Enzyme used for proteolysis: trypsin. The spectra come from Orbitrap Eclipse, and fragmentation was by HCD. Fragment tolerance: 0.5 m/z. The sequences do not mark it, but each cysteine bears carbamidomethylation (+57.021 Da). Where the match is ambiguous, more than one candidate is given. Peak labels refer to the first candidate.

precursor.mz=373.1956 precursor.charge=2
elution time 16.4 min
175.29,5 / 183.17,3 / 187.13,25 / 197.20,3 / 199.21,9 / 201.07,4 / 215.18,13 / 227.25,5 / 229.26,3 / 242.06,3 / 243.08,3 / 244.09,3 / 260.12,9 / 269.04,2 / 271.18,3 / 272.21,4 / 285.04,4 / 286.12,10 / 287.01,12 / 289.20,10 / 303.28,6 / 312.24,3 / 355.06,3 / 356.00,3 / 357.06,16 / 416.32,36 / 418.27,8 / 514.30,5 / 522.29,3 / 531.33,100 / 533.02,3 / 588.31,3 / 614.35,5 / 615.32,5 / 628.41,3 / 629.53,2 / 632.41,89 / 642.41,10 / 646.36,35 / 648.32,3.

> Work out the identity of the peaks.
175.29 (y1) | 187.13 (a2) | 197.20 (b2-H2O) | 215.18 (b2) | 272.21 (y2) | 416.32 (y4) | 514.30 (y5-NH3) | 531.33 (y5) | 614.35 (y6-H2O) | 615.32 (y6-NH3) | 632.41 (y6)

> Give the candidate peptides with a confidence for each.
ITDSGPR
Chance of being right: 0.99
Close rivals: none

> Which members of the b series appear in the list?
b2.

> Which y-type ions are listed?
y1, y2, y4, y5 and y6.

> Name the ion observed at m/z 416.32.
m/z 416.32 corresponds to y4, i.e. the last 4 residues (SGPR), charge 1+.

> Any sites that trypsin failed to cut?
None.